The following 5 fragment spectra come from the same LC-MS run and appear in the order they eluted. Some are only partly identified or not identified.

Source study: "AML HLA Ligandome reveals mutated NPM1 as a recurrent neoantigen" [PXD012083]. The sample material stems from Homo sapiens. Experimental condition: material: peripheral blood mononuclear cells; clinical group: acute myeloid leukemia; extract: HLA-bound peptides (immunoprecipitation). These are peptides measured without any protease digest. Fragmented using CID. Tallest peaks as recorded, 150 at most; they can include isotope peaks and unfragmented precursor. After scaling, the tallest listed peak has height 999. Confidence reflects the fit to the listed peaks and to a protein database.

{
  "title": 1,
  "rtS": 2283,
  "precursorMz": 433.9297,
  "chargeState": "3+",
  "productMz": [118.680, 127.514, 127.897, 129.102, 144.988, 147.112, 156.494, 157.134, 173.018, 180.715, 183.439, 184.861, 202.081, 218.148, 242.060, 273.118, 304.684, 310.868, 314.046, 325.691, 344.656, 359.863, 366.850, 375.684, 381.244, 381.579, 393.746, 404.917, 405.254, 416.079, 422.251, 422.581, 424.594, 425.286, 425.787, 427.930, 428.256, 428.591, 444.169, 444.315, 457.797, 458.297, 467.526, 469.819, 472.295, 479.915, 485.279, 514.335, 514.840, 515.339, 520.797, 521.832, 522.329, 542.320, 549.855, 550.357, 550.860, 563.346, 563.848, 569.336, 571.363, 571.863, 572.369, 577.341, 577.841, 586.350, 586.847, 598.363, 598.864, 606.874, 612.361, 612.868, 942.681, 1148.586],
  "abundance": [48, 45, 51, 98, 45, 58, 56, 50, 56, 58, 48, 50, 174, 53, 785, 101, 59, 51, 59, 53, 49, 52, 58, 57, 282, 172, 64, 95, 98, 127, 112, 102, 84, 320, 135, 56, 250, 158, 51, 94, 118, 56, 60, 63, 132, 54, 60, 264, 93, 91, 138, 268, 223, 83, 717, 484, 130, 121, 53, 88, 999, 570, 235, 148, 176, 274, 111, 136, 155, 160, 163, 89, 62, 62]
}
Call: SNALKRGEIIAK (confidence 99%)
Matched peaks: 549.86 -> y10^2+, 550.36 -> y10^2+ iso1, 514.34 -> y9^2+, 428.26 -> prec-17^3+, 577.84 -> b11^2+ iso1, 202.08 -> b2, 612.36 -> y6-18, 606.87 -> y11^2+, 428.59 -> prec-17^3+ iso1, 598.86 -> y11-17^2+ iso1, 577.34 -> b11^2+, 598.36 -> y11-17^2+, 550.86 -> y10^2+ iso2, 457.80 -> y8^2+, 273.12 -> b3, 129.10 -> y1-18, 405.25 -> y11^3+ iso1, 404.92 -> y11^3+, 444.32 -> y4, 514.84 -> y9^2+ iso1, 515.34 -> y9^2+ iso2, 393.75 -> y7^2+, 485.28 -> b9^2+, 147.11 -> y1, 427.93 -> prec-18^3+, 458.30 -> y8^2+ iso1, 218.15 -> y2

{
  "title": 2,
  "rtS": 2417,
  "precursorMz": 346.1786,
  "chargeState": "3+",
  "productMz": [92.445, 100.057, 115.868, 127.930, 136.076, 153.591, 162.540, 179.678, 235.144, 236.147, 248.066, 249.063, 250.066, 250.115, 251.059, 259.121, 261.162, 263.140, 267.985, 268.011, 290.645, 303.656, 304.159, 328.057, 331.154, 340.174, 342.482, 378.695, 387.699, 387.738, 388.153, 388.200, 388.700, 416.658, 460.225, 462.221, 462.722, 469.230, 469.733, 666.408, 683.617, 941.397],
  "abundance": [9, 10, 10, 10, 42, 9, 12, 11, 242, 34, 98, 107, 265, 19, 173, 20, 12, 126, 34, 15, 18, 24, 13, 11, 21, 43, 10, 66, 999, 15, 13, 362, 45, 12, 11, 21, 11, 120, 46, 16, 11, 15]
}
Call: VYPNGSRFP (confidence 80%); else VYPPHSHSI (confidence 15%)
The fragments do not clearly separate these candidates.
Matched peaks, taking the likeliest candidate: 387.70 -> b7^2+, 388.20 -> b7^2+ iso1, 235.14 -> a2, 263.14 -> b2, 469.23 -> y8^2+, 378.70 -> b7-18^2+, 469.73 -> y8^2+ iso1, 388.70 -> b7^2+ iso2, 340.17 -> prec-18^3+, 136.08 -> Y immonium, 236.15 -> a2 iso1, 460.23 -> y8-18^2+

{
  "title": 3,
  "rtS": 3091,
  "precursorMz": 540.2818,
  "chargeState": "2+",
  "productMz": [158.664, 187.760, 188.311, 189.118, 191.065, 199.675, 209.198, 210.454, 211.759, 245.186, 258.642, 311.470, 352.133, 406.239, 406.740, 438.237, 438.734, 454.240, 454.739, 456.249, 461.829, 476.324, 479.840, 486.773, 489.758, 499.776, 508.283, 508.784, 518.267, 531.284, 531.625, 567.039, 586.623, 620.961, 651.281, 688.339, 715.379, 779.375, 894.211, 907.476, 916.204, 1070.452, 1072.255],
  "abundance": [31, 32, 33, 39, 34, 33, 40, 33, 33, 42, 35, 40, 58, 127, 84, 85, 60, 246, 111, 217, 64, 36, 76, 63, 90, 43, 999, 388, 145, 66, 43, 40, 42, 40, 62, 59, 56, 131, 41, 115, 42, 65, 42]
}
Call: TAKKLGEM[+15.9949]W (confidence 99%)
Matched peaks: 508.28 -> prec-64^2+, 508.78 -> prec-64^2+ iso1, 454.24 -> y7^2+, 779.38 -> y6, 907.48 -> y7, 454.74 -> y7^2+ iso1, 489.76 -> y8^2+, 438.24 -> b8^2+, 651.28 -> y5, 352.13 -> y2, 715.38 -> y6-64

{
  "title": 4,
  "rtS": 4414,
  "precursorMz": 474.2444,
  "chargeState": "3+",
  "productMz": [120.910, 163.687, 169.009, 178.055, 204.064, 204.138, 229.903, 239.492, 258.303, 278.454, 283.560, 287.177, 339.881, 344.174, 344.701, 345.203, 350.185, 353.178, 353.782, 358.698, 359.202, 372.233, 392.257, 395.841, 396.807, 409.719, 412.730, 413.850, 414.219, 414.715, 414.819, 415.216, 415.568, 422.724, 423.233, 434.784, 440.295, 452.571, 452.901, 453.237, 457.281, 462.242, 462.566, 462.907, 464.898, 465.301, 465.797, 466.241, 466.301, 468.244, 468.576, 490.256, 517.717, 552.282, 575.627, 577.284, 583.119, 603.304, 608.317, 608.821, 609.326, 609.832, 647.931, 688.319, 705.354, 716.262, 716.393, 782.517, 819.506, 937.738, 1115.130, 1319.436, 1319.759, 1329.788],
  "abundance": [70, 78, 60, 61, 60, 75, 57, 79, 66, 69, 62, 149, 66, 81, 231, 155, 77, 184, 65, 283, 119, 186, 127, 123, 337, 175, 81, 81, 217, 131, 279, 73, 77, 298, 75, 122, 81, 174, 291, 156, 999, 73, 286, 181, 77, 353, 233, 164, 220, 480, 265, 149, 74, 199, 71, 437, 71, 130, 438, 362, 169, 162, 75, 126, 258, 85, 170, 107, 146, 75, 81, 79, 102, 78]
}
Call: QRNGFIQSLKDD (confidence 90%)
Matched peaks: 457.28 -> internal QSLK, 468.24 -> prec-18^3+, 577.28 -> y5, 422.72 -> b7^2+, 358.70 -> b6^2+, 468.58 -> prec-18^3+ iso1, 705.35 -> y6, 414.22 -> b7-17^2+, 353.18 -> y6^2+, 409.72 -> y7^2+, 716.39 -> b6, 466.24 -> b8^2+, 490.26 -> y4, 603.30 -> b5, 688.32 -> y6-17, 359.20 -> b6^2+ iso1, 344.17 -> y6-18^2+, 350.19 -> b6-17^2+

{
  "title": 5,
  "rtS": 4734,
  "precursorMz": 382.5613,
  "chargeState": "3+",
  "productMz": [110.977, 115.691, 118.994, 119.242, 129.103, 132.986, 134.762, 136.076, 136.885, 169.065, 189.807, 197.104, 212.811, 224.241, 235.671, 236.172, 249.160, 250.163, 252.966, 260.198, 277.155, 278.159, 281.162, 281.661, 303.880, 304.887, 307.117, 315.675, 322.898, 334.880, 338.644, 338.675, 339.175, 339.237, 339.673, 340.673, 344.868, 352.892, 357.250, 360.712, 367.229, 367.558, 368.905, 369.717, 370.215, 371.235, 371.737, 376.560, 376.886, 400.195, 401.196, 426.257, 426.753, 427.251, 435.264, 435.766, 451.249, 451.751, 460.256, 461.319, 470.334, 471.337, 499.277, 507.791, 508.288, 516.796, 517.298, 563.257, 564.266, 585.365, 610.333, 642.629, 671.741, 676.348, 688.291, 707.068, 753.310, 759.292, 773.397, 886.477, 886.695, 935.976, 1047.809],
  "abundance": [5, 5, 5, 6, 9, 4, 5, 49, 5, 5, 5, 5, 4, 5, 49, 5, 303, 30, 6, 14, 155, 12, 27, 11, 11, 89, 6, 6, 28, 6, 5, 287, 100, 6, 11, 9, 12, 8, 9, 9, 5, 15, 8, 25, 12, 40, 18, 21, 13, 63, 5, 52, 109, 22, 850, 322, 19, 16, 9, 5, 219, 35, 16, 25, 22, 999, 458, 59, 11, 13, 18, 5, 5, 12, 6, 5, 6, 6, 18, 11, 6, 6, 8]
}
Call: IYQRDPLKL (confidence 99%)
Matched peaks: 516.80 -> y8^2+, 435.26 -> y7^2+, 517.30 -> y8^2+ iso1, 435.77 -> y7^2+ iso1, 249.16 -> a2, 338.68 -> b5^2+, 470.33 -> y4, 277.16 -> b2, 426.75 -> y7-17^2+, 339.18 -> b5^2+ iso1, 400.20 -> internal QRD, 563.26 -> internal YQRD, 426.26 -> y7-18^2+, 235.67 -> y4^2+, 136.08 -> Y immonium, 371.24 -> y6^2+, 471.34 -> y4 iso1, 250.16 -> a2 iso1, 281.16 -> b4^2+, 507.79 -> b8^2+, 508.29 -> b8^2+ iso1, 427.25 -> y7-17^2+ iso1, 376.56 -> prec-18^3+, 371.74 -> y6^2+ iso1, 773.40 -> b6, 499.28 -> b8-17^2+, 260.20 -> y2, 376.89 -> prec-17^3+, 585.37 -> y5, 278.16 -> b2 iso1, 344.87 -> y8^3+, 676.35 -> b5, 564.27 -> internal YQRD iso1, 886.48 -> b7, 281.66 -> b4^2+ iso1, 339.67 -> b5^2+ iso2, 339.24 -> internal PLK, 401.20 -> internal QRD iso1, 236.17 -> y4^2+ iso1